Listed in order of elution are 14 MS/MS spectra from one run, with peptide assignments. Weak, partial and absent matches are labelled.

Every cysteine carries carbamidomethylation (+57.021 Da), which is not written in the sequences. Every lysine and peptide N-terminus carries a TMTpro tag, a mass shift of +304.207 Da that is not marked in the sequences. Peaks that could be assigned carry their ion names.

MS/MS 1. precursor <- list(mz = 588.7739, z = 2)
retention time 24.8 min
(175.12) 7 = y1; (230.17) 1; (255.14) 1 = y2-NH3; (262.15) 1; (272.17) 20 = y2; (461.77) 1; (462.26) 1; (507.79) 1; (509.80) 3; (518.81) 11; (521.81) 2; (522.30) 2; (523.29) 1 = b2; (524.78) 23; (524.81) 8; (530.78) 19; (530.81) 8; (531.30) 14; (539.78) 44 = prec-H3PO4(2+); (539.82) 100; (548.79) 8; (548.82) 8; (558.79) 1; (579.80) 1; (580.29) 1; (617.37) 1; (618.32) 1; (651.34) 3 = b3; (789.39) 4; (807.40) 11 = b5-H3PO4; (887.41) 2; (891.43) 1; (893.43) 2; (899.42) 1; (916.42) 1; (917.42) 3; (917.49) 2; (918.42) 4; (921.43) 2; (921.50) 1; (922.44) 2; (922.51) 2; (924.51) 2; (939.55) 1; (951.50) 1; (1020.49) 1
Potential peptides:
- SMQSS[+79.9663]PR, probability 85%
- SMQS[+79.9663]SPR, probability 10%
The fragments leave the site open.
Calculated mass: 1175.5331 Da
Error: +0.2 ppm

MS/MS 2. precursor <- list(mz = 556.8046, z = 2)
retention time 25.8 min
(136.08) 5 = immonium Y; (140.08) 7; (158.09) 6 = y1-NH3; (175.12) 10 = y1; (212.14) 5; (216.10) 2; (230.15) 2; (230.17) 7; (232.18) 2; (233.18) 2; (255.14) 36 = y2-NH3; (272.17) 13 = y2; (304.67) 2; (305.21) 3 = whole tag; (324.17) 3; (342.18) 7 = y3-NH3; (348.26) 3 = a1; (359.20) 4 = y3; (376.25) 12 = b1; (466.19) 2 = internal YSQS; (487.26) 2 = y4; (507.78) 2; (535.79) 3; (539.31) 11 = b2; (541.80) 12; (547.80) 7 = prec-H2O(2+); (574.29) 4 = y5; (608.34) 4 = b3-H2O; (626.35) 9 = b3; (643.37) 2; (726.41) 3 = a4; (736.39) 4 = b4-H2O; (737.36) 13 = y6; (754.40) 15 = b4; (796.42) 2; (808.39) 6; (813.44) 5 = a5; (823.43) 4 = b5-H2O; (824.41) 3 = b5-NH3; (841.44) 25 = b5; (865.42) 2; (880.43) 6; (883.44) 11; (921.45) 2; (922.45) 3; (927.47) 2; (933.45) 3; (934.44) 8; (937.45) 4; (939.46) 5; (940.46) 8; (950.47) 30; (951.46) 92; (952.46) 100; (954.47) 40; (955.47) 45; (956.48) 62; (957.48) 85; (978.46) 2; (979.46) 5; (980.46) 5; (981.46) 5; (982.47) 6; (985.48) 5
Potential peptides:
- AYSQSPR, probability 99%
Calculated mass: 1111.5947 Da
Error: -0.0 ppm
Protein: USP6 N-terminal-like protein (USP6NL, Q92738)

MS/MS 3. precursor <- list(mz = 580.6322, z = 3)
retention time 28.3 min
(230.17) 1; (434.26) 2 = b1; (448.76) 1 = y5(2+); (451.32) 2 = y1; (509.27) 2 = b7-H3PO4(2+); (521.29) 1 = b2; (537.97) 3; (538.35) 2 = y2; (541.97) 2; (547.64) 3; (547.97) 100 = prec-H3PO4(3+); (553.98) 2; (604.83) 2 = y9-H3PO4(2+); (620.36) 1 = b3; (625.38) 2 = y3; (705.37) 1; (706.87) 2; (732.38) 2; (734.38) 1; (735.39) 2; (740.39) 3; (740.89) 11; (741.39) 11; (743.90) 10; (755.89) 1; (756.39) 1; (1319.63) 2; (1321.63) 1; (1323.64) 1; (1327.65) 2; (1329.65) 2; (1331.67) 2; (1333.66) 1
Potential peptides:
- ESVGS[+79.9663]RDSSK, probability 99%
Calculated mass: 1738.8748 Da
Error: -0.0 ppm
Protein: Microtubule-associated protein 1S (MAP1S, Q66K74)

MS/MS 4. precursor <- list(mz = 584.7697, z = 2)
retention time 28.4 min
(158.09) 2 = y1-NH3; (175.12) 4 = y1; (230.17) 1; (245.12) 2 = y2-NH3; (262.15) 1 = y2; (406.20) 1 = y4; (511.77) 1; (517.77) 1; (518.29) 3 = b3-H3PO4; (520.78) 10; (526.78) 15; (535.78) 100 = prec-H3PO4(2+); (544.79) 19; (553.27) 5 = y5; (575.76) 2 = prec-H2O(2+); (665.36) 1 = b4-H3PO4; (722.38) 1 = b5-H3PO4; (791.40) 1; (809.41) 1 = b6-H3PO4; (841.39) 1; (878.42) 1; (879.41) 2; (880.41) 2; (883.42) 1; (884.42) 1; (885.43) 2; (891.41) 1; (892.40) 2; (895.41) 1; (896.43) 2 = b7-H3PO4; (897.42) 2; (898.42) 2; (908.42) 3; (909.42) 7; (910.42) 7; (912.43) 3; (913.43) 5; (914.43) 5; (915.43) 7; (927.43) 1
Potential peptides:
- GSS[+79.9663]FGSSR, probability 65%
- GS[+79.9663]SFGSSR, probability 35%
The fragments leave the site open.
Protein: Signal-induced proliferation-associated 1-like protein 2 (SIPA1L2, Q9P2F8)

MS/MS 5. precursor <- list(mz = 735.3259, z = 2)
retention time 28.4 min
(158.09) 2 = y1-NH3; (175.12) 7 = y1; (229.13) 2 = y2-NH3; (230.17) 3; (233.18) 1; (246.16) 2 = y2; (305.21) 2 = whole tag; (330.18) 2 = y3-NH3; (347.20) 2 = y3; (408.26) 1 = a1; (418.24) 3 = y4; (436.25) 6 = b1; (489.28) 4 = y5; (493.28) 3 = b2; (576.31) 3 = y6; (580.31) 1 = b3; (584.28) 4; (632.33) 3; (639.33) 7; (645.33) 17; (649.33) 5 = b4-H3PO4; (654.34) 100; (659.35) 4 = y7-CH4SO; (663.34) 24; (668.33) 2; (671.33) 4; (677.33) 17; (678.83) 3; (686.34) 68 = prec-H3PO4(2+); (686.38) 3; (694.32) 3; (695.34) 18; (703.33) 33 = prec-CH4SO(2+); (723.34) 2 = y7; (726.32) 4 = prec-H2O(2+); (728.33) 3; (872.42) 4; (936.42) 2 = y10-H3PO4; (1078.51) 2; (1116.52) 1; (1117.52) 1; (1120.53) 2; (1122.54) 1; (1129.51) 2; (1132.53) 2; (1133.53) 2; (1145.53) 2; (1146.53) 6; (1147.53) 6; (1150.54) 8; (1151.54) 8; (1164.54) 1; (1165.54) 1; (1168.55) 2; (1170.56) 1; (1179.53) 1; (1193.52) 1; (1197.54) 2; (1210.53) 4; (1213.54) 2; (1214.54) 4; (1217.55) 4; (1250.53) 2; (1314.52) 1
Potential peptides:
- MGSS[+79.9663]M[+15.9949]SAATAR, probability 95%
Calculated mass: 1468.6376 Da
Error: -0.2 ppm
Protein: Serine/threonine-protein kinase 32C (STK32C, Q86UX6)

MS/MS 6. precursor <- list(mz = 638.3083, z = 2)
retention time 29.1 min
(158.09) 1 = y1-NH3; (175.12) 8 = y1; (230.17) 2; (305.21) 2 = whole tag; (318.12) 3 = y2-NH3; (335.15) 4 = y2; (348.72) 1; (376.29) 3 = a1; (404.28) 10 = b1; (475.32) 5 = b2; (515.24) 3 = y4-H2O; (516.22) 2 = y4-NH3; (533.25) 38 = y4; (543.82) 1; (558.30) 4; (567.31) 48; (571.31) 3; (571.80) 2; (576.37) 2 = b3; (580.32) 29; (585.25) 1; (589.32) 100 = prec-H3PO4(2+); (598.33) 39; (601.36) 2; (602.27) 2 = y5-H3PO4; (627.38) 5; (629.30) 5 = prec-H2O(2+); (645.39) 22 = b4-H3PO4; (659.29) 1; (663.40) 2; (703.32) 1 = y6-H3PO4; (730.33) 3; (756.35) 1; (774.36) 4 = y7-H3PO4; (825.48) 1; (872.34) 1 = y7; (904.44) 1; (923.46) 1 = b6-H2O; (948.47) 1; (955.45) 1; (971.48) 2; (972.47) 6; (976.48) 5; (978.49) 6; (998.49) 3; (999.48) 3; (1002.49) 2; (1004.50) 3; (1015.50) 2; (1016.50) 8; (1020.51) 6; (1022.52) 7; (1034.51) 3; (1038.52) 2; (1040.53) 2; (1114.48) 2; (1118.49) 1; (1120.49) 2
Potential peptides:
- VATS[+79.9663]PTCR, probability 99%
Calculated mass: 1274.6015 Da
Error: +0.4 ppm
Protein: Protein inturned (INTU, Q9ULD6)

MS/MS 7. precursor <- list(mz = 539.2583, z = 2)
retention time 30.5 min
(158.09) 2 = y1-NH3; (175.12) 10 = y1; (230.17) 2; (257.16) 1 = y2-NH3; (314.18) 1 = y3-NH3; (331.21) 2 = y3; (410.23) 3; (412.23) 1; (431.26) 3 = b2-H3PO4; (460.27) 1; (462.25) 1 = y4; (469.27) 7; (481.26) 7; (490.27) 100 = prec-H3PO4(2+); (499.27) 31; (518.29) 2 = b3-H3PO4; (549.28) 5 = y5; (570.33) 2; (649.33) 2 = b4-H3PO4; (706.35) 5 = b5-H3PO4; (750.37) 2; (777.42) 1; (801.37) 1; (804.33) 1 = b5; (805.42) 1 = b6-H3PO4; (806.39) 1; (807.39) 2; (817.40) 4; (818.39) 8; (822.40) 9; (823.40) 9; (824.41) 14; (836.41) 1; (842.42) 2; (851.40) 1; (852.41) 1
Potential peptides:
- GS[+79.9663]SMGVR, probability 98%
Calculated mass: 1076.5010 Da
Error: +0.9 ppm
Protein: Serine/threonine-protein kinase TAO1 (TAOK1, Q7L7X3)

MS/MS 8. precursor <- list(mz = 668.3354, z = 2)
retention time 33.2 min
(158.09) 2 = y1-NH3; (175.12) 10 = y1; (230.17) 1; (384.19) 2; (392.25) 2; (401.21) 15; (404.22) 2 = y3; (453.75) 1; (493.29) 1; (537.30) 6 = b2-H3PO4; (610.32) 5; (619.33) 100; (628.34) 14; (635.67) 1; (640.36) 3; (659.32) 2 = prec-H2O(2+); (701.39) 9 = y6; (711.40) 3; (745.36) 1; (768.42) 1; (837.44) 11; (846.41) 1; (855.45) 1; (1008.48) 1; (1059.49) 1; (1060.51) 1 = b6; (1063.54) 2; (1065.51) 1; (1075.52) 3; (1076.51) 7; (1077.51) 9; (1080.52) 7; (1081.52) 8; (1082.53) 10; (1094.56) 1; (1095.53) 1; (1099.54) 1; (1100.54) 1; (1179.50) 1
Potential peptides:
- YS[+79.9663]PTVQTR, probability 90%
Calculated mass: 1334.6556 Da
Error: +0.5 ppm
Protein: Periplakin (PPL, O60437)

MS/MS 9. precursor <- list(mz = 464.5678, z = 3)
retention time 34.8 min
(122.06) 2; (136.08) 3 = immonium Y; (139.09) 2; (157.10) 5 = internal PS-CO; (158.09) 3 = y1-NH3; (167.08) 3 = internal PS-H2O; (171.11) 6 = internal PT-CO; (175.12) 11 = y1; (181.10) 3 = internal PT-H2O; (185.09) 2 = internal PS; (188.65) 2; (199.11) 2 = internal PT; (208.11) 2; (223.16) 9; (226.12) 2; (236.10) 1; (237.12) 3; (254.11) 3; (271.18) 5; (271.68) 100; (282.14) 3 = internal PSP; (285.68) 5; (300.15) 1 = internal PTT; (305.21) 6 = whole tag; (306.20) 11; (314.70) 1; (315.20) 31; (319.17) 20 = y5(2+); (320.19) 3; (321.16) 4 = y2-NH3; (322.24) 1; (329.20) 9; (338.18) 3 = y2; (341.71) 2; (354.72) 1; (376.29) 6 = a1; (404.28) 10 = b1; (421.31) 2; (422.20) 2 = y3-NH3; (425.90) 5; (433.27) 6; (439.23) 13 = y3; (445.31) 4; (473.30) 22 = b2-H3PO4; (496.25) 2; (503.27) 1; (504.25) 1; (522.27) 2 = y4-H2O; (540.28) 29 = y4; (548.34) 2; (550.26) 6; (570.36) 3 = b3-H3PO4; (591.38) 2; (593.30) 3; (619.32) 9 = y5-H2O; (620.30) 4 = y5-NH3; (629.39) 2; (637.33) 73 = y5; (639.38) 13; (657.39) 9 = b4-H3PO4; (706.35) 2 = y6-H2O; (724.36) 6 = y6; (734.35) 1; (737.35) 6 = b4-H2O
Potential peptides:
- VS[+79.9663]PSPTTYR, probability 99%
Calculated mass: 1390.6818 Da
Error: -0.2 ppm
Protein: Breakpoint cluster region protein (BCR, P11274)

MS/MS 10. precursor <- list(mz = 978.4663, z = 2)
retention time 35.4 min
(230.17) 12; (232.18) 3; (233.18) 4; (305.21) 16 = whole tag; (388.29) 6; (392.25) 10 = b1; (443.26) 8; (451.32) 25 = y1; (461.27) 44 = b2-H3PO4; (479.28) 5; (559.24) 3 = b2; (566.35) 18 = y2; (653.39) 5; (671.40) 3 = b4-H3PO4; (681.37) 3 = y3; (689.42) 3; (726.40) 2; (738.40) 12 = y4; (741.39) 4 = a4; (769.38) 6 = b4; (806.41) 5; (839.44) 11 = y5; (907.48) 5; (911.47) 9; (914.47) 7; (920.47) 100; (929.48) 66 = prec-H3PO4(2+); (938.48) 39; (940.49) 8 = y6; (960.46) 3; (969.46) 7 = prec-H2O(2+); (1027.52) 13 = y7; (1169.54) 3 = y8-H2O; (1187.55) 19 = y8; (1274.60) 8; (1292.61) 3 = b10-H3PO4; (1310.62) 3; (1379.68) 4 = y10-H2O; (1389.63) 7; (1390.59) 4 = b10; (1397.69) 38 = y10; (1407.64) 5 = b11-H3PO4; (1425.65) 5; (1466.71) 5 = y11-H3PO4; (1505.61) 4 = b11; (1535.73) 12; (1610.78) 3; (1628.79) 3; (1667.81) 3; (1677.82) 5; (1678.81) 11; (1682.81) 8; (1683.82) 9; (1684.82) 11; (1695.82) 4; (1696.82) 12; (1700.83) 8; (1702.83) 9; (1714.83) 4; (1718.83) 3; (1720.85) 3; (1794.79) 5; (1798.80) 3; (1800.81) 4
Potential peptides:
- SS[+79.9663]PICSTTGDDK, probability 99%
Calculated mass: 1954.9204 Da
Error: -1.2 ppm
Protein: A-kinase anchor protein 13 (AKAP13, Q12802)

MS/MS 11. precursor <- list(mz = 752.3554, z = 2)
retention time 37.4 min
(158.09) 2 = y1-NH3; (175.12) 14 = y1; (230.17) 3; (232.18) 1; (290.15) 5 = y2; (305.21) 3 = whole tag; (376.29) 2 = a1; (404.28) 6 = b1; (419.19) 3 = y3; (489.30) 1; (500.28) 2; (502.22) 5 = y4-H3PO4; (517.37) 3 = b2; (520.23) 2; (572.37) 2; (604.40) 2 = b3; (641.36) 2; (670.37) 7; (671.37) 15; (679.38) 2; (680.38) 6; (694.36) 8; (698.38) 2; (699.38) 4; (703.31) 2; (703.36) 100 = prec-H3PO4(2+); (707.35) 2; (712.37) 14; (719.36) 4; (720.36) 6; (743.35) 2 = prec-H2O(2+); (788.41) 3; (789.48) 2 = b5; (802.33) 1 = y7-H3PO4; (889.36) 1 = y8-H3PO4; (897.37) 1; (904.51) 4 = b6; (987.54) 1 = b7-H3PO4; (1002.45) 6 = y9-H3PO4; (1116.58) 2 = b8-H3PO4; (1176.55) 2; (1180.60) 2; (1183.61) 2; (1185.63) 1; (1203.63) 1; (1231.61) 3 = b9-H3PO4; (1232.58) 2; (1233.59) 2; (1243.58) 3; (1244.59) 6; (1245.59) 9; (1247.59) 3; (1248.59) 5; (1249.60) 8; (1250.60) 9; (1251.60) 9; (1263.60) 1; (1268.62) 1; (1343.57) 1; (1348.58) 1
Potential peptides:
- VLSGQDT[+79.9663]EDR, probability 99%
Calculated mass: 1502.6939 Da
Error: +1.6 ppm
Protein: Vesicle transport protein SFT2B (SFT2D2, O95562)

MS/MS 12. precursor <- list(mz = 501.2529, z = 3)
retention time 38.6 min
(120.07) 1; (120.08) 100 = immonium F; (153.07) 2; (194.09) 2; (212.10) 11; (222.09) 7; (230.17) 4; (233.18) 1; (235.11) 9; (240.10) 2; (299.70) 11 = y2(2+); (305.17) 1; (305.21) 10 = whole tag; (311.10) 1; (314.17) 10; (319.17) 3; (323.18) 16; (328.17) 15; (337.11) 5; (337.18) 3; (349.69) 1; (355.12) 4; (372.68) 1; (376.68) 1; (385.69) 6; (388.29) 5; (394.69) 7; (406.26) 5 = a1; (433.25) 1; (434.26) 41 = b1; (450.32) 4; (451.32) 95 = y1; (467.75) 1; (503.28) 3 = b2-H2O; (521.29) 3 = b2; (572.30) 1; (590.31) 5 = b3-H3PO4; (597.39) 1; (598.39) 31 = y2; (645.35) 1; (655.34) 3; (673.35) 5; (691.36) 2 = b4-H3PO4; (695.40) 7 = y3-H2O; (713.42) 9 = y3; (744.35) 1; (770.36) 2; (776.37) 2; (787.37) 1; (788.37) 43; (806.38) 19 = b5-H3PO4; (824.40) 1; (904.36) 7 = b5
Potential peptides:
- ESS[+79.9663]TDFK, probability 80%
- ESST[+79.9663]DFK, probability 15%
The fragments leave the site open.
Protein: Sulfate transporter (SLC26A2, P50443)

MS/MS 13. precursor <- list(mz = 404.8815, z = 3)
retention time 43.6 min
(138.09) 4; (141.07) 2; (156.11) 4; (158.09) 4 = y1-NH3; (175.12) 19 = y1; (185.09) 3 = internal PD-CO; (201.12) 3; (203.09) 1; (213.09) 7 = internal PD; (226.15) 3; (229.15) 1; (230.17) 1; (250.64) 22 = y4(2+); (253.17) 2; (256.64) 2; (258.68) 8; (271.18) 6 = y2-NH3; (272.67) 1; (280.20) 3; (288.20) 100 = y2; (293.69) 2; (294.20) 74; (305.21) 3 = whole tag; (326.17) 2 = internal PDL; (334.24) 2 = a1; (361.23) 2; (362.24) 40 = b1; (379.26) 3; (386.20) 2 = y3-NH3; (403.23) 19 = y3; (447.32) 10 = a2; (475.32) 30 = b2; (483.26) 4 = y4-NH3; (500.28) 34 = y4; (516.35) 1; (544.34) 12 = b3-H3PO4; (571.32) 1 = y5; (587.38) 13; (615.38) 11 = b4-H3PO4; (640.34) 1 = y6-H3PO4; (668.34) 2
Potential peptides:
- GLS[+79.9663]APDLR, probability 99%
Calculated mass: 1211.6236 Da
Error: -0.8 ppm
Protein: Junctional cadherin 5-associated protein (JCAD, Q9P266)

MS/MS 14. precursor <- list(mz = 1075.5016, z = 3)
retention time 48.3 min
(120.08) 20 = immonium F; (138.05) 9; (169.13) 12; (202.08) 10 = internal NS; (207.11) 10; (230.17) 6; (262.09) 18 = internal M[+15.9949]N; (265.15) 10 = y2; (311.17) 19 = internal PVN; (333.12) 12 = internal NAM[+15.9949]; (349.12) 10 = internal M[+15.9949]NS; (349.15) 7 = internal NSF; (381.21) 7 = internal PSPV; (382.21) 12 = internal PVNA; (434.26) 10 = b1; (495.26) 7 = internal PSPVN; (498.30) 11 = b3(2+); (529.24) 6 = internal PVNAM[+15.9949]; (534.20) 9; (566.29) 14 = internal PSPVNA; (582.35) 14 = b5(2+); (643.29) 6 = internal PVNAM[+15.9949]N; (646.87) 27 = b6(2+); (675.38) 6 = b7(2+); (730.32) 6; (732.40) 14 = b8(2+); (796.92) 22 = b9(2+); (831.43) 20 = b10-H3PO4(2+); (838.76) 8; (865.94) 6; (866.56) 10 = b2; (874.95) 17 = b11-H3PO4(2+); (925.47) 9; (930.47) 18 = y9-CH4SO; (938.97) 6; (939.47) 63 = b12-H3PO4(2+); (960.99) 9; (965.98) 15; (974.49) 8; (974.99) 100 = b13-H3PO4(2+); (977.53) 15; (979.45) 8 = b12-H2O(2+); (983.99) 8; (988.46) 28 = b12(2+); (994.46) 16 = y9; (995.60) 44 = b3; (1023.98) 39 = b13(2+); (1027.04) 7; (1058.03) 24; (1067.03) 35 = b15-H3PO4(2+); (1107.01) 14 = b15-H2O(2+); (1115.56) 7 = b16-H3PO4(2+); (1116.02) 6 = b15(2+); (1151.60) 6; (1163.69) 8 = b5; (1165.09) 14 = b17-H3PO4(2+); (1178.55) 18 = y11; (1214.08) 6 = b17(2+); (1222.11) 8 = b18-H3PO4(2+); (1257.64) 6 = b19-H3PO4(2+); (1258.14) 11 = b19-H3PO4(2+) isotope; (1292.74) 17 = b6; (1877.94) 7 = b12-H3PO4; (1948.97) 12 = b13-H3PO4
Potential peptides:
- EKEPAEGNES[+79.9663]SEAPSPVNAM[+15.9949]NSFV, probability 90%
- EKEPAEGNESS[+79.9663]EAPSPVNAM[+15.9949]NSFV, probability 5%
The fragments leave the site open.
Calculated mass: 3223.4878 Da
Error: -1.5 ppm
Protein: Neuronal cell adhesion molecule (NRCAM, Q92823)

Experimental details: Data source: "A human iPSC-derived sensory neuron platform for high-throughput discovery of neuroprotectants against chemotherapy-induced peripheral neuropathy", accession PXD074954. organism=Homo sapiens. The study builds a human iPSC-derived sensory neuron model of paclitaxel-induced axon degeneration and screens kinase inhibitors for neuroprotection, identifying STE20 kinases (MAP4K4, MINK1, TNIK) as targets. This dataset holds the 24 high-pH reversed-phase fractions of one TMTpro 18plex phosphoproteome multiplex, in which the compared conditions are mixed within each run. The protein sample was treated with trypsin for digestion. MS instrument: Orbitrap Ascend | fragmentation: HCD.